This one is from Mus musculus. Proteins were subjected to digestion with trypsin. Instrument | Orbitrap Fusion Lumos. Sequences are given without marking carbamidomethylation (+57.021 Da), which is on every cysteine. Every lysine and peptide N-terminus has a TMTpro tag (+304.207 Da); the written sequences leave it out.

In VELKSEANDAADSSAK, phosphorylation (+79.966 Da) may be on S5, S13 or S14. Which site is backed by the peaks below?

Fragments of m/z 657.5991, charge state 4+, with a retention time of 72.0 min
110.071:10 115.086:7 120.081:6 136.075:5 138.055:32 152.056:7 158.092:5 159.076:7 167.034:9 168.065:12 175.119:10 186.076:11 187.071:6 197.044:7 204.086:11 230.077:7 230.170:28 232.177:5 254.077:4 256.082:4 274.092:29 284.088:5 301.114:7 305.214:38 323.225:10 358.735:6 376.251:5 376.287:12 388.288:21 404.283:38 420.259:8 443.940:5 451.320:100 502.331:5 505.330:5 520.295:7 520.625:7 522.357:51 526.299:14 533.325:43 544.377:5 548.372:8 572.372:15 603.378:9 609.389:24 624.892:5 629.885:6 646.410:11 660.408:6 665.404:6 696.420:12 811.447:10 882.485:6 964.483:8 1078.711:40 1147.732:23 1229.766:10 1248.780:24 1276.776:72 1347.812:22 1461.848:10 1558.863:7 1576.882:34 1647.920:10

Ion evidence (y4 at 696.420, y5 at 811.447 and y6 at 882.485) fits S5, not S13. Putting the modification on S5 matches y3 at 609.389, y4 at 696.420 and y5 at 811.447; putting it on S14 does not. With the modification at S5, the peptide reads VELKS[Phospho]EANDAADSSAK.

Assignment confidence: 0.99
Interpreted peaks: 159.076 is SA internal, 187.071 is DA internal, 230.077 is ND internal, 301.114 is AND internal, 305.214 is intact tag, 376.287 is a1, 404.283 is b1, 451.320 is y1, 505.330 is a2, 522.357 is y2, 533.325 is b2, 609.389 is y3, 646.410 is b3, 696.420 is y4, 811.447 is y5, 882.485 is y6, 1078.711 is b4, 1147.732 is b5-98, 1276.776 is b6-98, 1347.812 is b7-98, 1461.848 is b8-98, 1576.882 is b9-98, 1647.920 is b10-98